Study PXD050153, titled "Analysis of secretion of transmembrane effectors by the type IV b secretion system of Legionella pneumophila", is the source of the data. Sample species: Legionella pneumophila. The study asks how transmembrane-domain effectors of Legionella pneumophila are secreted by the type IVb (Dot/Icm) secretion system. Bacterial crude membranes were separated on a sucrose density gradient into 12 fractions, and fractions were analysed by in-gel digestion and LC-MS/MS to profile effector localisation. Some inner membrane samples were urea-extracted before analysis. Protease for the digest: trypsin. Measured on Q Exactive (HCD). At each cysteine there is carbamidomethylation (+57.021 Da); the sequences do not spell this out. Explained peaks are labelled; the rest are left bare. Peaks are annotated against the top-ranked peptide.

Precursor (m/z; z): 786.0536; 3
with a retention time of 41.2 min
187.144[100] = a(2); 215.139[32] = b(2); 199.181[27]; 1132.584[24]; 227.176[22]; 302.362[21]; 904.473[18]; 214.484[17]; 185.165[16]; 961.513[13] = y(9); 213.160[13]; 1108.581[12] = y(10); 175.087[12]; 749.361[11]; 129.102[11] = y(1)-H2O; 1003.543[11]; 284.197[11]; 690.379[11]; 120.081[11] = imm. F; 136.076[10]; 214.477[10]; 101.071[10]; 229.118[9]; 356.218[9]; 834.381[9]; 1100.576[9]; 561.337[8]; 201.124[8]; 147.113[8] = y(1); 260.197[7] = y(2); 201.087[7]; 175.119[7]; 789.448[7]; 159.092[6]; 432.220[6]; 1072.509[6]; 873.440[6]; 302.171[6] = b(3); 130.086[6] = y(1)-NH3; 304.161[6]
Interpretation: TLSSSSDIDDNLFSTHFSAALK
Posterior probability: 0.90
Modifications: none; Theoretical neutral mass: 2355.1230 Da; Bonds covered: 6 of 21; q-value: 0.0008; Neutral mass: 2355.139 Da; Peptide ends: one end was not made by the enzyme; Stretches of unproven order: T1-L2, S4-L12, S14-A20